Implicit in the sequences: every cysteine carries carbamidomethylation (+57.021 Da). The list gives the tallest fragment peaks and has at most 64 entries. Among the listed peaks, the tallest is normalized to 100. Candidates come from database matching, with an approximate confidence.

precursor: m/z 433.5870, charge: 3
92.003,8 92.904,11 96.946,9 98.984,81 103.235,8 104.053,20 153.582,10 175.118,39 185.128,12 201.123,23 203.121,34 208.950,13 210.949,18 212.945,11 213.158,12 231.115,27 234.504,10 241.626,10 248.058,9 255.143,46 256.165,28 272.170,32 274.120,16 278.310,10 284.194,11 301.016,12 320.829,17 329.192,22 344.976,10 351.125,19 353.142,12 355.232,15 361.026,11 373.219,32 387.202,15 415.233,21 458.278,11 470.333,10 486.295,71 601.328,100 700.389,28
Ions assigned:
m/z 175.118: y1 +R
m/z 272.170: y2 +P
m/z 373.219: y3 +T
m/z 486.295: y4 +I
m/z 601.328: y5 +D
m/z 700.389: y6 +V
m/z 231.115: b2 +MV
m/z 415.233: b4 +LA
m/z 255.143: y2-NH3
m/z 203.121: a2
m/z 185.128: LA internal
m/z 213.158: VL internal
m/z 256.165: LAA internal
m/z 284.194: VLA internal
m/z 355.232: VLAA internal
m/z 104.053: immonium M
Candidate: MVLAAIVDITPR - 99%
Modified residues: none; Calculated monoisotopic mass: 1297.7428 Da; Matched intensity: 58%; Cleavages seen: 8 of 11; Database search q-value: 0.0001; Source protein: histidine kinase (NITMOv2_0173, A0A0K2G6N9); Organism: Nitrospira moscoviensis; Measured neutral mass: 1297.739 Da

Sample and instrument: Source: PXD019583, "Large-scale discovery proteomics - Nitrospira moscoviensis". Organism: Nitrospira moscoviensis. Sample conditions: run type: fraction series; strain: M-1; genome: NZ_CP011801.1; material: cells; medium: NOB mineral salts medium with nitrite; setting: membrane bioreactor, steady state; extract: soluble protein fraction, high pH reversed-phase fractionated; fraction: high pH fraction 7. The protease here was trypsin. Instrument of acquisition: Q Exactive.